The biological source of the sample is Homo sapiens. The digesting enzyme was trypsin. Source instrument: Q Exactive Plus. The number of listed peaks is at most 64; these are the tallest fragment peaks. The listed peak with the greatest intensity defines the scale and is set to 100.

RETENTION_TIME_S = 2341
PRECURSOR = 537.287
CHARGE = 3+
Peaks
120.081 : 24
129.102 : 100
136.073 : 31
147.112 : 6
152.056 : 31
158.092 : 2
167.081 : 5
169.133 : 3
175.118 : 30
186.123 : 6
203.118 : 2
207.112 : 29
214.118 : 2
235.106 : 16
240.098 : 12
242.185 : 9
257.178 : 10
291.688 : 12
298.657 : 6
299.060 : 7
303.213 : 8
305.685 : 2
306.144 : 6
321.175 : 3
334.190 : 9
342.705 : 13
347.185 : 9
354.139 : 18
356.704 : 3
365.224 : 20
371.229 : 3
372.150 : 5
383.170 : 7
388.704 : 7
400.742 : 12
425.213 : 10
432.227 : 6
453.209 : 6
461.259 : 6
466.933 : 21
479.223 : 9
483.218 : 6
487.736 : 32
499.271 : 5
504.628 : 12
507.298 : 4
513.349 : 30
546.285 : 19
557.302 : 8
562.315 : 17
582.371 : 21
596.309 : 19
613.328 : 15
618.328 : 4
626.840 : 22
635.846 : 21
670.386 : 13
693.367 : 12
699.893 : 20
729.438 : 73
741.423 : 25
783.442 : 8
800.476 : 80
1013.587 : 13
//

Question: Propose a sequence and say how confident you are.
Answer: LKEQNVAFS(+79.97)PLKR (99%)

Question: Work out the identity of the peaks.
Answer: 120.081 imm. F | 158.092 y1-NH3+ | 175.118 y1+ | 186.123 NV-CO internal | 214.118 NV internal | 242.185 b2+ | 257.178 y4++ | 291.688 y5-H3PO4++ | 298.657 b5-NH3++ | 303.213 y2+ | 354.139 EQN-H2O internal | 356.704 b6++ | 365.224 y6-H3PO4++ | 371.229 b3+ | 372.150 EQN internal | 400.742 y7-H3PO4++ | 504.628 precursor-H3PO4+++ | 507.298 y9-H3PO4++ | 513.349 y4+ | 582.371 y5-H3PO4+ | 613.328 b5+ | 635.846 y11-H3PO4++ | 699.893 y12-H3PO4++ | 729.438 y6-H3PO4+ | 800.476 y7-H3PO4+ | 1013.587 y9-H3PO4+

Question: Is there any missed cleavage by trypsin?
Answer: Yes: after K2 and K12 (2 in all).

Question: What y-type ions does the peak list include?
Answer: y1, y2 and y4.